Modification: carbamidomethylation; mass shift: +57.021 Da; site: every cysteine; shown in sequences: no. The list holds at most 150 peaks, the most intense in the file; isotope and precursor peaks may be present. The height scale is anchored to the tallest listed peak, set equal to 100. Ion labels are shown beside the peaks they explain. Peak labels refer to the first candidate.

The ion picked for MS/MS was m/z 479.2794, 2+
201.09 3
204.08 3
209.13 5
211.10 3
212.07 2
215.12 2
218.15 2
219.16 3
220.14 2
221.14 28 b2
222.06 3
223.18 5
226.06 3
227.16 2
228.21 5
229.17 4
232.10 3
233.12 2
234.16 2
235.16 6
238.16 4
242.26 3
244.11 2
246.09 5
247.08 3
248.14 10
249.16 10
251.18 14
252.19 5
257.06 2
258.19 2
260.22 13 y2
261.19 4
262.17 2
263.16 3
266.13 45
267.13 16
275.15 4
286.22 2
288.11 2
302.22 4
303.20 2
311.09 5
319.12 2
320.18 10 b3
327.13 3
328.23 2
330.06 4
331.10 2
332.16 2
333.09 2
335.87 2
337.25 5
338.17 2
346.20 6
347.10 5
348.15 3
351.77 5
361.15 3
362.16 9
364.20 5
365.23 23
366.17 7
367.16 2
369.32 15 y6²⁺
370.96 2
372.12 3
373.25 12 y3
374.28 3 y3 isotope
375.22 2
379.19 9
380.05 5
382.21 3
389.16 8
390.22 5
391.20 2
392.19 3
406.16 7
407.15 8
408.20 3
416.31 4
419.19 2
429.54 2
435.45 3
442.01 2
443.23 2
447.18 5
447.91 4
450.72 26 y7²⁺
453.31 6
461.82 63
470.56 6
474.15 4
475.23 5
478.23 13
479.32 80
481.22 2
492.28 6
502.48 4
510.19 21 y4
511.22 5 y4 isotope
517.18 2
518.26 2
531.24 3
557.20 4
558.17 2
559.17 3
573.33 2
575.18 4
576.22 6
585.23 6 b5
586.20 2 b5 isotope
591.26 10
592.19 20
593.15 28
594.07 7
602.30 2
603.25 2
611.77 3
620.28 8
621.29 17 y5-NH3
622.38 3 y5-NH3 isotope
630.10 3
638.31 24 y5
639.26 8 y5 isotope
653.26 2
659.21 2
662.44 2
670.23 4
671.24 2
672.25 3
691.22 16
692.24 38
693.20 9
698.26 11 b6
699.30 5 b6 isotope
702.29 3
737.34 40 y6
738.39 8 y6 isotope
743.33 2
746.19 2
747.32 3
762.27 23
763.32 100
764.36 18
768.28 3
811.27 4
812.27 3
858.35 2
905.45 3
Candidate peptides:
1) GYVQHLLK - 99%
Modified residues: none; Chemical formula: C45H72N12O11; Monoisotopic mass: 956.5444 Da; Bond coverage: 6 of 7; Protein's organism: Bacillus subtilis; Residues the ladder does not order: L7-K8

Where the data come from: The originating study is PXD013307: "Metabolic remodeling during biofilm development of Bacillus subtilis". Species: Bacillus subtilis subsp. subtilis NCIB 3610 = ATCC 6051 = DSM 10. The sample: strain: NCIB 3610; material: pellicle biofilm cells; time: 28 h. Protein digestion was performed with trypsin. The data were collected using HCD fragmentation. MS2 resolution: low (0.5 m/z tolerance).